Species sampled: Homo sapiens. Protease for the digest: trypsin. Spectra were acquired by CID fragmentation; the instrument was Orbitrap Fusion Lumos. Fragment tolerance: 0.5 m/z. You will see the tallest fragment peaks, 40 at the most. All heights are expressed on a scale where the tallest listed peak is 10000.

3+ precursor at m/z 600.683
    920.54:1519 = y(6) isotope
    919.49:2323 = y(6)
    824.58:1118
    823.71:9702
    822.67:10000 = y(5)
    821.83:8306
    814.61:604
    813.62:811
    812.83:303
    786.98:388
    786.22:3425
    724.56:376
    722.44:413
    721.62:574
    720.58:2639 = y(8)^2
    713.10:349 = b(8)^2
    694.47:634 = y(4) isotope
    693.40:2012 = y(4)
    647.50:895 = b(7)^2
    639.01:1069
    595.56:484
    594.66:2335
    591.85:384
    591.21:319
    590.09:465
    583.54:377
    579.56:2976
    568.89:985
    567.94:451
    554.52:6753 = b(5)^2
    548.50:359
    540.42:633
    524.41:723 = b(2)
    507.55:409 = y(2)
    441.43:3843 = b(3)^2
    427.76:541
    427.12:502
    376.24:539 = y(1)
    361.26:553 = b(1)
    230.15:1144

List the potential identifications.
[+229.1629]-MYK[+229.1629]PEVSMK[+229.1629]
Certainty: 99%
Also possible: none in contention

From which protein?
Protein diaphanous homolog 2 (DIAPH2, O60879), residues 631 to 639.

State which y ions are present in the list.
y1, y2, y4, y5, y6 and y8.

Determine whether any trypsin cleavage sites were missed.
No missed cleavages.

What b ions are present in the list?
b1, b2, b3, b5, b7 and b8.